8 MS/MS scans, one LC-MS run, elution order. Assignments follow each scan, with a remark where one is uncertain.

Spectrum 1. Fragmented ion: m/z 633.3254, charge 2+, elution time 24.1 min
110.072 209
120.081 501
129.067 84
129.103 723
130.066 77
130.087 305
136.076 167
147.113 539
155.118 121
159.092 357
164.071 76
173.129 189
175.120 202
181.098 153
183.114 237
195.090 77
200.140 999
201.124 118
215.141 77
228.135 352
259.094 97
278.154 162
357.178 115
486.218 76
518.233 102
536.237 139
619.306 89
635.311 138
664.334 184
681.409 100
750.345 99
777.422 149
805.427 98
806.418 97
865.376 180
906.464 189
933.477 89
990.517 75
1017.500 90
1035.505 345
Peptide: NLEEIKEEMK with an M+3 precursor
How sure: firm
Runners-up: none found
Fragment assignments: 200.140 is a2 | 129.103 is y1-H2O | 147.113 is y1 | 228.135 is b2 | 1035.505 is y8 | 130.087 is y1-NH3 | 906.464 is y7 | 664.334 is y5 | 278.154 is y2 | 777.422 is y6 | 536.237 is y4 | 357.178 is b3 | 518.233 is y4-H2O | 259.094 is internal EE | 1017.500 is y8-H2O | 486.218 is b4

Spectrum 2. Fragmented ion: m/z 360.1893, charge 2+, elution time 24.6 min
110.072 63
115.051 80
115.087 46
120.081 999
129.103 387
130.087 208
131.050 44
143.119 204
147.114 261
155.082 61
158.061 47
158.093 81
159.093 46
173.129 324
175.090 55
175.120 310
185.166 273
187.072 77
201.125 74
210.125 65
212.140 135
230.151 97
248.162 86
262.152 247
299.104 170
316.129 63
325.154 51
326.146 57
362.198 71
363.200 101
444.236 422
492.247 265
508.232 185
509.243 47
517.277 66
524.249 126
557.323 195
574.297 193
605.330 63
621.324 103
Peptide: GGLD[Dehydrated]FTK
How sure: tentative
Runners-up: GGLDFT[Dehydrated]K (speculative)
Too few site-determining ions to place the modification firmly.
Fragment assignments (best match): 120.081 is imm F | 129.103 is y1-H2O | 492.247 is y4 | 147.114 is y1 | 130.087 is y1-NH3 | 230.151 is y2-H2O | 248.162 is y2 | 115.051 is b2 | 210.125 is b3-H2O | 605.330 is y5 | 325.154 is b4

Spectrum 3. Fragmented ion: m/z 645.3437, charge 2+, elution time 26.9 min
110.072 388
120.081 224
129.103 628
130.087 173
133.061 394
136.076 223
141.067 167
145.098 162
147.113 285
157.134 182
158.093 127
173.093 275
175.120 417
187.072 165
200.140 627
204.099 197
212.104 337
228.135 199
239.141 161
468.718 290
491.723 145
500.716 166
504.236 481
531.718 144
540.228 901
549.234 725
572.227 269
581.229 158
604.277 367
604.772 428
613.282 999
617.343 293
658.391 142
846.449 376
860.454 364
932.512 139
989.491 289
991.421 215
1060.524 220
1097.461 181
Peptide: TAKEMNIVVER
How sure: speculative
Runners-up: TAASLGTAAVGNSR[Methyl] (speculative)
More than one peptide fits the precursor and some of the fragments.
Fragment assignments (best match): 175.120 is y1 | 860.454 is y7 | 989.491 is y8 | 173.093 is b2 | 145.098 is a2 | 158.093 is y1-NH3

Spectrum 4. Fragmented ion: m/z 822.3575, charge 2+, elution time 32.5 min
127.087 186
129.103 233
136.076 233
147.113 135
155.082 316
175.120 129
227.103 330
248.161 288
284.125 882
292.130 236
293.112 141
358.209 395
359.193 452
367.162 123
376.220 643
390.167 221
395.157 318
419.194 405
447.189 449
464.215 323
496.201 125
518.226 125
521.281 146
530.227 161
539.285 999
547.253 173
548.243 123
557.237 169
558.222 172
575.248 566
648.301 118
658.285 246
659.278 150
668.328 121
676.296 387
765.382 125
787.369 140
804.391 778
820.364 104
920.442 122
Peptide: MAADNGYFHDQFAR with an M+1 precursor
How sure: tentative
Runners-up: none found
Fragment assignments: 676.296 is y11-H2O++ | 136.076 is imm Y | 521.281 is y4 | 175.120 is y1 | 920.442 is y7

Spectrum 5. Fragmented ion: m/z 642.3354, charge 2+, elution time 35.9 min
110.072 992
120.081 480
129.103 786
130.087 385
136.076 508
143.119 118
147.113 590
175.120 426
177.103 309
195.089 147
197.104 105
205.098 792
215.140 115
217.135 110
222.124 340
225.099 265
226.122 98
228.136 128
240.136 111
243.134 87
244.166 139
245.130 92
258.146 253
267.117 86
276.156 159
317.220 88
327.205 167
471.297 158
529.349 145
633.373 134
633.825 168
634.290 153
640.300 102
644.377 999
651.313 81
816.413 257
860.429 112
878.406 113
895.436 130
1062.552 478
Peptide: unidentified

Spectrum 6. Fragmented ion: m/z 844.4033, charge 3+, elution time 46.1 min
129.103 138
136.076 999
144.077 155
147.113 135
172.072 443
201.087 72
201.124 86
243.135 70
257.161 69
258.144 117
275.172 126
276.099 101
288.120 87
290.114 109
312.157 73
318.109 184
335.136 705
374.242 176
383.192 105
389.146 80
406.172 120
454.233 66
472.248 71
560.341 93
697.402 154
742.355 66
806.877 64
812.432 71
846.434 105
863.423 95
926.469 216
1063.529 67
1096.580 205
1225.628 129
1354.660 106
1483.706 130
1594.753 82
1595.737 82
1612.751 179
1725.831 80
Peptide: none found

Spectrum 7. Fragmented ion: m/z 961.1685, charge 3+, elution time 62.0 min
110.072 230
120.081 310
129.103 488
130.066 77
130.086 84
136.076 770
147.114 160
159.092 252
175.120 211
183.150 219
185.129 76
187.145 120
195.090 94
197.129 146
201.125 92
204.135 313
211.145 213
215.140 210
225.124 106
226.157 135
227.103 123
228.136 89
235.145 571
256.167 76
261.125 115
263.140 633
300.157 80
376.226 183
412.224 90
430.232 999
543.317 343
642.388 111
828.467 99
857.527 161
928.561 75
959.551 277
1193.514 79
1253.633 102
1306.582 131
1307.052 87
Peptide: VYLAAATLRPETMYGQTNAWVLPEGK with an M+2 precursor
How sure: good
Runners-up: none found
Fragment assignments: 430.232 is y4 | 136.076 is imm Y | 263.140 is b2 | 235.145 is a2 | 129.103 is y1-H2O | 543.317 is y5 | 204.135 is y2 | 159.092 is imm W | 183.150 is internal LP-CO | 211.145 is internal LP | 215.140 is internal TL | 376.226 is b3 | 147.114 is y1 | 197.129 is internal TL-H2O | 227.103 is internal PE | 187.145 is internal TL-CO | 642.388 is y6 | 828.467 is y7 | 412.224 is y4-H2O | 130.086 is y1-NH3 | 185.129 is internal LA | 256.167 is internal LAA

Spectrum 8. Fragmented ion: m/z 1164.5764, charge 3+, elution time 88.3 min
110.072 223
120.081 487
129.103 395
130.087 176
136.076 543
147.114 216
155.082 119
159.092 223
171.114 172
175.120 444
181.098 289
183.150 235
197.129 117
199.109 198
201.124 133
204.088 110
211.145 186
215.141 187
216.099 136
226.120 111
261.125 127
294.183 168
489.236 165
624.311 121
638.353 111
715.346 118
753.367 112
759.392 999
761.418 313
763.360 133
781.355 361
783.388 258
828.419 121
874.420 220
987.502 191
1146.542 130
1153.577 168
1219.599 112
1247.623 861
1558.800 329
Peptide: FSN[Deamidated]GFNIPDLISQELGAEPTLPYLDPELTGDK
How sure: fair
Runners-up: FSNGFN[Deamidated]IPDLISQELGAEPTLPYLDPELTGDK (speculative)
Too few site-determining ions to place the modification firmly.
Fragment assignments (best match): 759.392 is y7 | 1247.623 is y11 | 136.076 is imm Y | 120.081 is imm F | 129.103 is y1-H2O | 781.355 is b7 | 1558.800 is y14 | 181.098 is internal PT-H2O | 183.150 is internal IP-CO | 874.420 is y8 | 147.114 is y1 | 199.109 is internal PT | 987.502 is y9 | 215.141 is internal TL | 211.145 is internal IP | 130.087 is y1-NH3 | 171.114 is internal LG | 489.236 is internal PYLD | 216.099 is internal SQ | 201.124 is internal IS | 261.125 is internal PY | 624.311 is y11++ | 197.129 is internal TL-H2O | 1219.599 is b11

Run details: Cleavage enzyme: trypsin. MS2 fragmentation method: HCD.